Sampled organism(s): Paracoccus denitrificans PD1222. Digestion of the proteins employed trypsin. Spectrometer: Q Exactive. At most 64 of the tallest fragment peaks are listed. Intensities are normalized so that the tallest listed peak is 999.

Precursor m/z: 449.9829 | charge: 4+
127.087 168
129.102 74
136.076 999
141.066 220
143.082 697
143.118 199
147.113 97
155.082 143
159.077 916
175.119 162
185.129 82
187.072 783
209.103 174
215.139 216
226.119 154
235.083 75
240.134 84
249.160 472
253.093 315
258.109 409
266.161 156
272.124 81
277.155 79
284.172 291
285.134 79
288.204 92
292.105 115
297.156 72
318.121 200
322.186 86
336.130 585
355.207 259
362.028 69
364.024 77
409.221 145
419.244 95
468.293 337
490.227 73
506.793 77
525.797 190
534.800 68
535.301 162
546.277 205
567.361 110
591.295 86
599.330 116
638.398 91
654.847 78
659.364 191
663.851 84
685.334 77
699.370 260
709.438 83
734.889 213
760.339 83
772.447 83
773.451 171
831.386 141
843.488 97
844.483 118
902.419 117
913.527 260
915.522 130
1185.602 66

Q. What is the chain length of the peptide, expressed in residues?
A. It contains 18 residues.

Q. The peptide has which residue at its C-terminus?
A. Lysine, i.e. K.

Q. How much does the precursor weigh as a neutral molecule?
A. M = (m/z − 1.00728) × 4 = 1795.902 Da.

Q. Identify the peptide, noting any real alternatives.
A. AADAAAEFHGFAAVLAHK
Match confidence: secure

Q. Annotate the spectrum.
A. [(147.113, "y1"), (284.172, "y2"), (355.207, "y3"), (468.293, "y4"), (567.361, "y5"), (638.398, "y6"), (709.438, "y7"), (913.527, "y9"), (525.797, "y10²⁺"), (599.330, "y11²⁺"), (663.851, "y12²⁺"), (699.370, "y13²⁺"), (734.889, "y14²⁺"), (143.082, "b2"), (258.109, "b3"), (129.102, "y1-H2O"), (266.161, "y2-H2O"), (654.847, "y12-H2O²⁺"), (272.124, "int AAE"), (322.186, "int LAH")]
Probably mixed in: YLGPAALLHAYR (3+), giving y1 175.119, b2 277.155, y3 409.221, y4 546.277, y5 659.364, y6 772.447, y7 843.488